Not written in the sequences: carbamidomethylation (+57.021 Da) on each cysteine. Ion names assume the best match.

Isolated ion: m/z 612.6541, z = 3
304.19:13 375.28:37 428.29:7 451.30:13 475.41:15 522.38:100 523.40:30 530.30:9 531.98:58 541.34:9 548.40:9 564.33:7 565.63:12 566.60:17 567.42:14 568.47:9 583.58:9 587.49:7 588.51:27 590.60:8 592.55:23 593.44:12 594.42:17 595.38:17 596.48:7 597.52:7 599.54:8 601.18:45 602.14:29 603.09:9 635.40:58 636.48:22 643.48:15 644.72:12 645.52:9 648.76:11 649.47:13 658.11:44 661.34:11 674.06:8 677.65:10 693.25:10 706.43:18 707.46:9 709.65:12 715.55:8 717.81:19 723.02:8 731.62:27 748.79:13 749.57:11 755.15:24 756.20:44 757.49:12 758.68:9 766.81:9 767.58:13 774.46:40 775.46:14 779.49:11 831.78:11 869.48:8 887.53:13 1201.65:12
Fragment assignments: y2+ +ER at 304.19, y3+ +A at 375.28, y4+ +F at 522.38, y5+ +L at 635.40, y6+ +A at 706.43, y8++ +DQ at 475.41, y9++ +L at 531.98, y10++ +L at 588.51, y12++ +EL at 709.65, b4+ at 548.40, b5+ +L at 661.34, b6+ +L at 774.46, b7+ +L at 887.53, b10+ +DQA at 1201.65, b10++ at 601.18, b11++ +L at 658.11, b12++ +F at 731.62, b14++ +AE at 831.78, b4-H2O+ at 530.30, b7-H2O+ at 869.48, b10-H2O++ at 592.55, y4+ M+1 at 523.40, y5+ M+1 at 636.48, y6+ M+1 at 707.46, b6+ M+1 at 775.46
Ranking:
1) EW[+3.9949]VELLLDQALFAER	85%
Elemental formula: C84H130N20O26
Calculated mass: 1834.9465 Da
Precursor mass error: -3.3 ppm
Explained intensity: 58%
Bonds covered: 11 of 14

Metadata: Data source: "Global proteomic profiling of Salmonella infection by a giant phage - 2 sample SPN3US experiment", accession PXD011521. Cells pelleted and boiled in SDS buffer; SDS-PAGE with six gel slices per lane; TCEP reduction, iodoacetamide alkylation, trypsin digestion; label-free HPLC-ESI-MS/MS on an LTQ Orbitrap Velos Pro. Protein cleavage by trypsin. The mass spectrometer was LTQ Orbitrap Velos. Fragments were measured at unit resolution, so match them within 0.5 m/z.